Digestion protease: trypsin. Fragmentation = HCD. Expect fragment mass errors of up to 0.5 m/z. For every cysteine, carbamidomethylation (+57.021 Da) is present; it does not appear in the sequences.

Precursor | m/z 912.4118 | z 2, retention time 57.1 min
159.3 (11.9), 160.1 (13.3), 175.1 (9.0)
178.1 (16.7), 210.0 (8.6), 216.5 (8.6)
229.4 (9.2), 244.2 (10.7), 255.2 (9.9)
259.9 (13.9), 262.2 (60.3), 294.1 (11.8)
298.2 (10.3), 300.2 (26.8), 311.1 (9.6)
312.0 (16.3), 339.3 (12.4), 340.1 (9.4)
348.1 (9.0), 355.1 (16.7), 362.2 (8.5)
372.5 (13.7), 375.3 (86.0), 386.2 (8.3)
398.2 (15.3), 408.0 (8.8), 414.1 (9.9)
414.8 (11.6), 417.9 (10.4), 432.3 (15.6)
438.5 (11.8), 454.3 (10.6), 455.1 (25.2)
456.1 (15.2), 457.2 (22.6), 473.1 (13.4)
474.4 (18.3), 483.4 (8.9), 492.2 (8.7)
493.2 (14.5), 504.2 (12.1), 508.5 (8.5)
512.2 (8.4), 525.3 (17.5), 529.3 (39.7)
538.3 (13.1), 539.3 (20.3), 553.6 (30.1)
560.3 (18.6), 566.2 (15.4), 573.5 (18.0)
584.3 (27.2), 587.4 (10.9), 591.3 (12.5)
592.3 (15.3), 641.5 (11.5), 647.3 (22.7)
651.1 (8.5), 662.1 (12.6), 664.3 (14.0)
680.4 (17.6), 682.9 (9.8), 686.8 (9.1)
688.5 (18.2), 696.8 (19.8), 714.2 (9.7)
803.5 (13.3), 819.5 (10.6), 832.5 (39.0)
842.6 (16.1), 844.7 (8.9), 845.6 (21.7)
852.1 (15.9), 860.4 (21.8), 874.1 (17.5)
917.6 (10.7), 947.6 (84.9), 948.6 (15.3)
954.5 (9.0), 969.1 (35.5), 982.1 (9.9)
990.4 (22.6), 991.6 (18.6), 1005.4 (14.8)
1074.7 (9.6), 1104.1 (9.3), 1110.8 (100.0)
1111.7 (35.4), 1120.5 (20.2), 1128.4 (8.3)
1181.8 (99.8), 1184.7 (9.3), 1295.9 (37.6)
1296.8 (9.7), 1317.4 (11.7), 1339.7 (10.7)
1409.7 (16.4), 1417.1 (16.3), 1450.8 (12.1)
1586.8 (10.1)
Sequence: DANNNNAYDSGDVVLSR
Confidence: very high, 99%
Modifications: none
Mass error: +0.5 ppm
Share of listed intensity explained: 41%
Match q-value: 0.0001
Neutral mass: 1822.809 Da
Explained peaks: a2 = 159.3 | y1 = 175.1 | y2 = 262.2 | y3 = 375.3 | b4-NH3 = 398.2 | y4 = 474.4 | b5-NH3 = 512.2 | b5 = 529.3 | y5 = 573.5 | y6 = 688.5 | b7 = 714.2 | y15++ = 819.5 | y8 = 832.5 | b8-NH3 = 860.4 | y9 = 947.6 | y9 M+1 = 948.6 | y10 = 1110.8 | y10 M+1 = 1111.7 | y11 = 1181.8 | y12 = 1295.9 | y12 M+1 = 1296.8 | y13 = 1409.7